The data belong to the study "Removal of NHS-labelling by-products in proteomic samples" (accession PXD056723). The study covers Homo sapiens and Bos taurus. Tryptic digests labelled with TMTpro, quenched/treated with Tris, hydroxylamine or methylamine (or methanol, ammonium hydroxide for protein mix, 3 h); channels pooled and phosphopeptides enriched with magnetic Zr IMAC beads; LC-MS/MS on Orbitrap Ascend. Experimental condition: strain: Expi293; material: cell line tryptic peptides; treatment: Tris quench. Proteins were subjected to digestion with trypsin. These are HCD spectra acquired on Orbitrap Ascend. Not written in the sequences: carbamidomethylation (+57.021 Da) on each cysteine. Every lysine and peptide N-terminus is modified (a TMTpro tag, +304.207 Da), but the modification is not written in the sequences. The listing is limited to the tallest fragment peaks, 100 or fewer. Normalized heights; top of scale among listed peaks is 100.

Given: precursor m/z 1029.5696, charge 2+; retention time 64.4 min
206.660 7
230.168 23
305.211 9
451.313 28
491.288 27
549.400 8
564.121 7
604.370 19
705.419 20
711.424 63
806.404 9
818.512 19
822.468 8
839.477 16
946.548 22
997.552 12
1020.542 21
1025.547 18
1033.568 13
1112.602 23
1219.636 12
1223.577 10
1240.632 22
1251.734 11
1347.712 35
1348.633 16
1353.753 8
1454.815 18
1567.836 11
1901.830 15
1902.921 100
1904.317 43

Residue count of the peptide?
Peptide length = 12 residues.

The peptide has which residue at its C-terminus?
It is lysine (K).

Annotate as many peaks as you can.
451.31 → y1 +K
711.42 → y3 +PY
839.48 → y4 +Q
1025.55 → y6 +GE
1240.63 → y8 +QS
1567.84 → y11 +LTI
491.29 → b1 +W
604.37 → b2 +L
705.42 → b3 +T
818.51 → b4 +I
946.55 → b5 +Q
1219.64 → b8 +SGE
1347.71 → b9 +Q
822.47 → y4-NH3
305.21 → intact tag

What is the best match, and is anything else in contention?
WLTIQSGEQPYK, confident

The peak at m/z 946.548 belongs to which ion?
Peak m/z 946.548 -> b5: the first 5 residues (WLTIQ), charge 1+.